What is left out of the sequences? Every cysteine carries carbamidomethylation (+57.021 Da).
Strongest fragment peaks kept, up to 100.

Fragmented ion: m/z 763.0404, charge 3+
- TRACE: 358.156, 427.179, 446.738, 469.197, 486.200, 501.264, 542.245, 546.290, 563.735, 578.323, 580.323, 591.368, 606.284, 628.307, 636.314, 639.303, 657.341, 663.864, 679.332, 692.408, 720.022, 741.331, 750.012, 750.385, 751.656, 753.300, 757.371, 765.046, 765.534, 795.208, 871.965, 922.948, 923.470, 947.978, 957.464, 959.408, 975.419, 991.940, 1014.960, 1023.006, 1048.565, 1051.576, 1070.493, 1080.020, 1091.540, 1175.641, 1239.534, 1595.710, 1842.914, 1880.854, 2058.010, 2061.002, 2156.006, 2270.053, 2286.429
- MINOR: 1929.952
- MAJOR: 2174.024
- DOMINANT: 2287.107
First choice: IN[Deamidated]ESTQNWHQLENIGN[Deamidated]FIK, probability 0.70; else IN[Deamidated]ESTQNWHQLEN[Deamidated]IGNFIK, probability 0.25
From protein: Calponin-1 (CNN1, P51911)
Position in protein: 75-93
Protein's organism: Homo sapiens
Explained peaks (first sequence):
692.408  y6
1048.565  y9
657.341  y11 2+
750.385  y12 2+
1842.914  y15
1929.952  y16
2174.024  y18
358.156  b3
1239.534  b10
741.331  b12 2+
1595.710  b13
1880.854  b16
2156.006  y18-H2O
427.179  b4-H2O
757.371  precursor-NH3 3+
2287.107  precursor

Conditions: The origin of the sample is Homo sapiens. The proteins had been digested by trypsin. For these measurements the instrument was timsTOF Pro. Peaks come from MaxQuant's processed lists, in which most multiply charged fragments are given as 1+.